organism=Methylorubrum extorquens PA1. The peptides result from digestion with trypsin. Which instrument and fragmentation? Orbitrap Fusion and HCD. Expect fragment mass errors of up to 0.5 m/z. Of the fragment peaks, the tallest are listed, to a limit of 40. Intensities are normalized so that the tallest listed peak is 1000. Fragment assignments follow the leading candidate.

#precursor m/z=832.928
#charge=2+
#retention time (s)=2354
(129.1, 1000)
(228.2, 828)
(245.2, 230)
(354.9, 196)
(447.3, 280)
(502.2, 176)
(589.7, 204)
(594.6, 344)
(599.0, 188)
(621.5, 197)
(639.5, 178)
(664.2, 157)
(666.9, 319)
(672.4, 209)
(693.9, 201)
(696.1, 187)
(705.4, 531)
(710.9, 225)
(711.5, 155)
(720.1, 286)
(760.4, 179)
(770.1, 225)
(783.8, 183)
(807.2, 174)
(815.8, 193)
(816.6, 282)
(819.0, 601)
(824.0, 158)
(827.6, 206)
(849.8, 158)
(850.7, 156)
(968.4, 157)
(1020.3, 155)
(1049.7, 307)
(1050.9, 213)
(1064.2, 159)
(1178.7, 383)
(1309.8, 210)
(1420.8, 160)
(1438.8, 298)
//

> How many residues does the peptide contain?
A total of 14 residues.

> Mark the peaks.
129.1 → y1-H2O
228.2 → b2
447.3 → y3
594.6 → y4
783.8 → y13++
816.6 → b7
824.0 → precursor-H2O++
1049.7 → y9
1050.9 → y9 isotope
1178.7 → y10
1309.8 → y11
1420.8 → y12-NH3

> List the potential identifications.
VKQMEAEGVVFHYK (prob. 99%)

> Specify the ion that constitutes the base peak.
m/z 129.1 is assigned as y1-H2O, that is, the last residue (K), charge 1+ after loss of water.

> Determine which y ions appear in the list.
y3, y4, y9, y10, y11 and y13.